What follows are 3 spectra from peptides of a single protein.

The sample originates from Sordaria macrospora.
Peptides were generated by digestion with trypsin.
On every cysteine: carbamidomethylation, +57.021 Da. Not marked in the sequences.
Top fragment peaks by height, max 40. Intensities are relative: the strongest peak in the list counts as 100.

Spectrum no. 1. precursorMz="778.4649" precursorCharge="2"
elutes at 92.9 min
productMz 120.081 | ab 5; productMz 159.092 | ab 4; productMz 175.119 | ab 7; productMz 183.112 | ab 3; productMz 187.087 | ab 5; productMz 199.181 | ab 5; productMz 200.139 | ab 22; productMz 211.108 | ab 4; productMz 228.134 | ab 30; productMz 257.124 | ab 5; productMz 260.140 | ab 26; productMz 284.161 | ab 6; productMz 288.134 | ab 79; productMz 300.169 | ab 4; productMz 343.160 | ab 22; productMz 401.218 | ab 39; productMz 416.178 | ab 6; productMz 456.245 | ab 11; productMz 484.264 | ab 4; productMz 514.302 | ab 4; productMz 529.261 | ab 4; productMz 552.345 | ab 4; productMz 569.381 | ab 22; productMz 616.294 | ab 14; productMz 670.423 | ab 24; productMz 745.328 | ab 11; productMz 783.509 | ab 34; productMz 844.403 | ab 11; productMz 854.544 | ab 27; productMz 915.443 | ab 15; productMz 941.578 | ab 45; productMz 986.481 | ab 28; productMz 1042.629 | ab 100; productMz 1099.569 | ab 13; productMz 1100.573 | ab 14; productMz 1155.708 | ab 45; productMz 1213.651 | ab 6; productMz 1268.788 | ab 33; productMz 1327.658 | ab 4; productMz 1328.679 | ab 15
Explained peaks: 159.092 imm(W), 175.119 y1, 260.140 a2, 288.134 b2, 300.169 internal WL, 401.218 b3, 514.302 b4, 552.345 y5-NH3, 569.381 y5, 670.423 y6, 783.509 y7, 854.544 y8, 941.578 y9, 1042.629 y10, 1155.708 y11, 1268.788 y12
Likeliest peptide: TWLITSALTPLAIR - 0.99

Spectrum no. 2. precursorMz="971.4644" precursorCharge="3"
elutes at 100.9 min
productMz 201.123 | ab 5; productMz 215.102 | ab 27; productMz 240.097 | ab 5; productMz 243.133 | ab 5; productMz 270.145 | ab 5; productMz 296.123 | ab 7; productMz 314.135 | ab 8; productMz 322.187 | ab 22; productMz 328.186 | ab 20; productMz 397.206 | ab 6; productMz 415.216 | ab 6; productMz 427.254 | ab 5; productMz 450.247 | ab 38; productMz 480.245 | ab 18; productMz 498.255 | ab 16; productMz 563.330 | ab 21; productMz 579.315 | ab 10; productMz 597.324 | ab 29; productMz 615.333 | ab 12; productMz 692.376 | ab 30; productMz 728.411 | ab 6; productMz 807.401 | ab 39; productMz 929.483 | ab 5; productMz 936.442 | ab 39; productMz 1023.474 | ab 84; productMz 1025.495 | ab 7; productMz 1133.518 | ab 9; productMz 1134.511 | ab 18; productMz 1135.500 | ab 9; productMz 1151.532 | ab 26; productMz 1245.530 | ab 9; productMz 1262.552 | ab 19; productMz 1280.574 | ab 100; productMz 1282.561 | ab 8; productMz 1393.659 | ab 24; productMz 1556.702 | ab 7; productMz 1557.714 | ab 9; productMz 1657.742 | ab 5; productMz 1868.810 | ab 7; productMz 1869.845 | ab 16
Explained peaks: 201.123 internal LS, 215.102 b2, 243.133 internal IE, 296.123 internal PDT-H2O, 314.135 internal PDT, 322.187 y2, 328.186 b3, 397.206 b4-H2O, 415.216 b4, 450.247 y3, 498.255 b5-H2O, 563.330 y4, 597.324 b6-H2O, 615.333 b6, 692.376 y5, 728.411 b7, 807.401 y6, 929.483 b9, 936.442 y7, 1023.474 y8, 1133.518 y9-H2O, 1134.511 y9-NH3, 1151.532 y9, 1262.552 y10-H2O, 1280.574 y10, 1393.659 y11, 1869.845 y15
Likeliest peptide: DVLSTVLNSNPDTYIEQSEDEIQFR - 0.99

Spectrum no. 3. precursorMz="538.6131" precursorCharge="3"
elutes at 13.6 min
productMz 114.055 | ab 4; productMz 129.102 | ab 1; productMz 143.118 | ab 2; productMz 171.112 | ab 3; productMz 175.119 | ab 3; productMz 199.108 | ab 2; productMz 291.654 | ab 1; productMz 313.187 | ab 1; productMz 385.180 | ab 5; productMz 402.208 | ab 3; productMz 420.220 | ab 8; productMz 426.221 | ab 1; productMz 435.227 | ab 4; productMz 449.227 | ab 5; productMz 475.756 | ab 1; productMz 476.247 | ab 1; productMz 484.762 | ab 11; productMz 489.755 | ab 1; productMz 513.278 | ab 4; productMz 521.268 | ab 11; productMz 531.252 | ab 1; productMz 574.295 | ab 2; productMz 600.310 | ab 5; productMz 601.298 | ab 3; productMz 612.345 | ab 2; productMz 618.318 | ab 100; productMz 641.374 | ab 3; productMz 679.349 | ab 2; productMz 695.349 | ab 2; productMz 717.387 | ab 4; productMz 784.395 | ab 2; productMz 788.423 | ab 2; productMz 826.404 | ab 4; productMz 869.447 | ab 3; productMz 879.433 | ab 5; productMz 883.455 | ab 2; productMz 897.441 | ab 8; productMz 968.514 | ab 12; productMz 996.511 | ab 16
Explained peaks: 114.055 b1, 143.118 internal AV-CO, 171.112 internal AV, 175.119 y1, 199.108 internal PT, 313.187 internal KPS, 385.180 b3, 402.208 y4-H2O, 420.220 y4, 449.227 b8^2, 489.755 b9-H2O^2, 513.278 b4, 521.268 y5, 600.310 y6-H2O, 601.298 y6-NH3, 618.318 y6, 679.349 b6-H2O, 717.387 y7, 788.423 y8, 826.404 b7, 869.447 a8, 879.433 b8-H2O, 897.441 b8, 968.514 a9, 996.511 b9
Likeliest peptide: (ac)-ADRKPSEAVPTTSGR - 0.99

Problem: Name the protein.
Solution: Uncharacterized protein (SMACR_06617, A0A8S8ZK41).

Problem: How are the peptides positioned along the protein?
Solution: ADRKPSEAVPTTSGR (2-16), TWLITSALTPLAIR (34-47), DVLSTVLNSNPDTYIEQSEDEIQFR (263-287).

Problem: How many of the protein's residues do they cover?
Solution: Sequence coverage: 54/386 residues, 14%.